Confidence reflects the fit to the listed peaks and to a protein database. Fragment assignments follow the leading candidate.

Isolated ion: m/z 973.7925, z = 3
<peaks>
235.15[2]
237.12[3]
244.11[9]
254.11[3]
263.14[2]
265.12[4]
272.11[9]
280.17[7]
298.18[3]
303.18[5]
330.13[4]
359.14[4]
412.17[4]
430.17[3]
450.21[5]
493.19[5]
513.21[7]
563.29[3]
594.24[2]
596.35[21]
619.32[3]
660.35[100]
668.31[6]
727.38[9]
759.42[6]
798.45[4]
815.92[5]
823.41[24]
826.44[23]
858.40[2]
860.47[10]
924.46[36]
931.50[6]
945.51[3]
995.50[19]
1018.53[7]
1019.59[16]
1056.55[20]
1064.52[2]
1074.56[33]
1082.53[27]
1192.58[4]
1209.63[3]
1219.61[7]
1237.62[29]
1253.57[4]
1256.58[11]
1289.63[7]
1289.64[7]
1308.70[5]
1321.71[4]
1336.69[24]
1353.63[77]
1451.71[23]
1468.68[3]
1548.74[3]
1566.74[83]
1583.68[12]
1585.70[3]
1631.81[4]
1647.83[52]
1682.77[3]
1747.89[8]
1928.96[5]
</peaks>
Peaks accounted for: 303.18 [y2], 450.21 [y3], 563.29 [y4], 660.35 [y5], 823.41 [y6], 924.46 [y7], 995.50 [y8], 1082.53 [y9], 1256.58 [y10], 1353.63 [y11], 1583.68 [y13], 1682.77 [y14], 727.38 [b6], 826.44 [b7], 1074.56 [b9], 1237.62 [b10], 619.32 [b10++], 1336.69 [b11], 1451.71 [b12], 1566.74 [b13], 596.35 [y5-CH4SO], 860.47 [y7-CH4SO], 931.50 [y8-CH4SO], 1018.53 [y9-CH4SO], 1064.52 [y9-H2O], 1192.58 [y10-CH4SO], 1289.63 [y11-CH4SO], 668.31 [y11-H2O++], 1056.55 [b9-H2O], 1219.61 [b10-H2O], 1548.74 [b13-H2O], 798.45 [a7], 1209.63 [a10], 1308.70 [a11], 235.15 [YV-CO internal], 237.12 [TY-CO internal], 244.11 [PC[Propionamide]-CO internal], 263.14 [YV internal], 265.12 [TY internal], 272.11 [PC[Propionamide] internal], 359.14 [PC[Propionamide]S internal], 430.17 [PC[Propionamide]SA internal], 493.19 [YVDD internal]
Peptide matches:
  VVDREQVFTYVDDPC[Propionamide]SATYPLM[Oxidation]QR (0.90)
Theoretical neutral mass: 2918.3579 Da
Mass error: -0.8 ppm
Explained intensity: 82%
Bond coverage: 16 of 23
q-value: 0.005
Measured neutral mass: 2918.356 Da
Order not shown by the fragments: V1-Q6, F8-T9, Q23-R24

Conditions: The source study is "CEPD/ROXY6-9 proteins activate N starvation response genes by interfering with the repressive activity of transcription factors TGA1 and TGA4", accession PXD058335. Species: Arabidopsis thaliana. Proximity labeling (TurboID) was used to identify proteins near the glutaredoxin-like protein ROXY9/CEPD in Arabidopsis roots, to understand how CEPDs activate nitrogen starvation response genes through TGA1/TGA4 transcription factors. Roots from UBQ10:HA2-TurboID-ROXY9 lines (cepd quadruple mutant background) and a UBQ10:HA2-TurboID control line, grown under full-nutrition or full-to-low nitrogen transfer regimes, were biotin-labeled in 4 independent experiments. Recorded for this sample: strain: Col-0; material: root; treatment: biotin 150 µM, 1 h; extract: streptavidin pull-down of biotinylated proteins. Digestion enzyme: trypsin. Tandem mass spectra were obtained on Q Exactive HF. Multiply charged fragments may be listed at their singly charged m/z, since the data were charge-deconvoluted.